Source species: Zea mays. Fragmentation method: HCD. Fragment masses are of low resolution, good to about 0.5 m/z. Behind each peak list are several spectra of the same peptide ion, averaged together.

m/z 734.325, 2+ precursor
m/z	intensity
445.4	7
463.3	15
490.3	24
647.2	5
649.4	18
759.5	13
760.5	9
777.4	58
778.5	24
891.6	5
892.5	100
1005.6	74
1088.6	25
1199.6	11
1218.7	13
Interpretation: SVEM[Oxidation]LDESAWER
ID confidence: good, 90%
Modifications: oxidation on M4
Elemental formula: C61H94N16O24S
Explained intensity: 79%
Bond coverage: 4 of 11
Order not fixed by the main ion series: S1-M4, E7-A9, W10-R12
Marked peaks:
b4-H2O	445.4
b4	463.3
y3	490.3
y6-H2O	759.5
y6	777.4
y6 isotope	778.5
y7	892.5
y8	1005.6